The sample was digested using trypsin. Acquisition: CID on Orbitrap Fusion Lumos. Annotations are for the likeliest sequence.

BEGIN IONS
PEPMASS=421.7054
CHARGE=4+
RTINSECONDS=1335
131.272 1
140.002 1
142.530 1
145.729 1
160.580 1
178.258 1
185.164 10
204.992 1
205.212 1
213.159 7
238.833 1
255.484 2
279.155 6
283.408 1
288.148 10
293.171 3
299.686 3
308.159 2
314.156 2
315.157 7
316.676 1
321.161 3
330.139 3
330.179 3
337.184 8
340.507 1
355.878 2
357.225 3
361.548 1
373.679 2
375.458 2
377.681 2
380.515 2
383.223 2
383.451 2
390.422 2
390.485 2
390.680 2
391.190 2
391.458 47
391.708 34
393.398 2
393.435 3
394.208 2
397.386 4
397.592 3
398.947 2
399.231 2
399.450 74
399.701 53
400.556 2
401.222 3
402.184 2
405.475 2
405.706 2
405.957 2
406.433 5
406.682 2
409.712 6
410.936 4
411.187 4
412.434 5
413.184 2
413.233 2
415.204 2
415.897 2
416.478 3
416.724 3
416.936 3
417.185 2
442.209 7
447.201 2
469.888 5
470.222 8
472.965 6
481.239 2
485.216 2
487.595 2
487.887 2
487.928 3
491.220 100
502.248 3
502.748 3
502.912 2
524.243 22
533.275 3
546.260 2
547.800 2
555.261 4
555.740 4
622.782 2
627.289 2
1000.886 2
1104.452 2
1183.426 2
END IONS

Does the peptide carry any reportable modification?
Yes, it has oxidation on M3.

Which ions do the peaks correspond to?
288.148 y4^2+; 481.239 y7^2+ +EKE; 321.161 y7^3+; 627.289 y9^2+ +YE; 442.209 y10^3+ +A; 491.220 y11^3+ +M(+15.99); 524.243 y12^3+ +V; 393.435 y12^4+; 213.159 b2 +LV; 555.261 b9^2+; 546.260 b9-18^2+; 185.164 a2; 405.706 parent-64^4+; 405.957 parent-64^4+ M+1

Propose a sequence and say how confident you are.
1. LVM(+15.99)AYEEKEERDR, probable, 95%